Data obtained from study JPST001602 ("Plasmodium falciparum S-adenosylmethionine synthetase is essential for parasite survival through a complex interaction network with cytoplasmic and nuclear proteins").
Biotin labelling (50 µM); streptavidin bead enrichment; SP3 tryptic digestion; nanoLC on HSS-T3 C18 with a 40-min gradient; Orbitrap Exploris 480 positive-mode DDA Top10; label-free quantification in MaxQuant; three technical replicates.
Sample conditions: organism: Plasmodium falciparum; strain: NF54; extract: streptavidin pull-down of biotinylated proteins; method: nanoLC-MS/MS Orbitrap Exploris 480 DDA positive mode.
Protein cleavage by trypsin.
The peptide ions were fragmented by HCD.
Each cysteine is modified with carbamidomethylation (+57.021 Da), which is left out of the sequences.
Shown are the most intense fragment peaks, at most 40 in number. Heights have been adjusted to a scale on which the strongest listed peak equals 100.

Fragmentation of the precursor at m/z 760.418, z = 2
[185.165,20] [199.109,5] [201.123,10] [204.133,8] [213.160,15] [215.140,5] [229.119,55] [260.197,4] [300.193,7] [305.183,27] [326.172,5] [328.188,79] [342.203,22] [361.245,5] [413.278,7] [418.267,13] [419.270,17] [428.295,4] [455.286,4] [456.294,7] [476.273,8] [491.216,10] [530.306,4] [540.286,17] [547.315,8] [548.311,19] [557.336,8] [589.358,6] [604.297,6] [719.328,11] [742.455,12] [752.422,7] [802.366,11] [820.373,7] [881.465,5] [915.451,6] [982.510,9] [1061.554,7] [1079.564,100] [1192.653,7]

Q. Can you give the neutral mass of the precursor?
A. A neutral mass of 1518.821 Da follows from (m/z − 1.00728) × 2.

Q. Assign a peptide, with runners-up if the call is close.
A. IDVIPTEYIDTIK
Certainty: high

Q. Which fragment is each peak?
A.
260.197 → y2
361.245 → y3
476.273 → y4
589.358 → y5
752.422 → y6
881.465 → y7
982.510 → y8
1079.564 → y9
540.286 → y9 2+
1192.653 → y10
229.119 → b2
328.188 → b3
1061.554 → y9-H2O
201.123 → a2
300.193 → a3
185.165 → internal VI-CO
199.109 → internal PT
213.160 → internal VI
215.140 → internal TI
491.216 → internal PTEY
604.297 → internal PTEYI
719.328 → internal PTEYID

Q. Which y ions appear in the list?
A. y2, y3, y4, y5, y6, y7, y8, y9 and y10.

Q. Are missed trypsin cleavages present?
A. Missed cleavages: none.